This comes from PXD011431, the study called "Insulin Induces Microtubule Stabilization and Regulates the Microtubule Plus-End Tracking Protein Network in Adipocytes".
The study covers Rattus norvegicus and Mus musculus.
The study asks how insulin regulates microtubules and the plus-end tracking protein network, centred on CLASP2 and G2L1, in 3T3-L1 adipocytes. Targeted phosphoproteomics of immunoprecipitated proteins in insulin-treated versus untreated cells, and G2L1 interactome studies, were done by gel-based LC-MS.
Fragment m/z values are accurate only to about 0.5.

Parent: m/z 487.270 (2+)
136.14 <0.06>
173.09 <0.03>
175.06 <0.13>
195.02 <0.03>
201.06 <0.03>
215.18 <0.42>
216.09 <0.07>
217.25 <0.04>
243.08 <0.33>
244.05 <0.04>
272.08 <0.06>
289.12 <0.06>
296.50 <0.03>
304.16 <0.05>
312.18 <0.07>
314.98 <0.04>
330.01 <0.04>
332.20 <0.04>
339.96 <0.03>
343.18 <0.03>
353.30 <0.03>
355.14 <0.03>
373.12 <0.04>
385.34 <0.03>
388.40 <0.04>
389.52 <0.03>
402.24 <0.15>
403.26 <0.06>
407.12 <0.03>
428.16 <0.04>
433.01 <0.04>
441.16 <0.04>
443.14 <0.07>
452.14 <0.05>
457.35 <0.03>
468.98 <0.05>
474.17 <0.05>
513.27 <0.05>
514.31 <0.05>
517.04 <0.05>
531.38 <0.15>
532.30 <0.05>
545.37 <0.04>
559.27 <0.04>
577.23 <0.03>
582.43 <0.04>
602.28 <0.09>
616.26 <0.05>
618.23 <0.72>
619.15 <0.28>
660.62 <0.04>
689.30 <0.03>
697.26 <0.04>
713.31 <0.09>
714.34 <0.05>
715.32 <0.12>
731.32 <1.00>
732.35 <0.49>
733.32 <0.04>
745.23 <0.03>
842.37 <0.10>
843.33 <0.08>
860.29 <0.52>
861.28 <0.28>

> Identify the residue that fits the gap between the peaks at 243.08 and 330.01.
The gap is 86.93, which matches serine (S), residue mass 87.03.

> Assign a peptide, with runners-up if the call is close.
LESK[Acetyl]AEVR
Conf.: 0.99

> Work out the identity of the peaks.
175.06 (y1); 215.18 (a2); 243.08 (b2); 312.18 (b3-18); 330.01 (b3); 474.17 (y4); 713.31 (y6-18); 731.32 (y6); 732.35 (y6 iso1); 842.37 (y7-18); 860.29 (y7); 861.28 (y7 iso1)

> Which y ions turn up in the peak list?
y1, y4, y6 and y7.

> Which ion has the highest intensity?
That's y6 at m/z 731.32, in other words the last 6 residues (SKAEVR), charge 1+.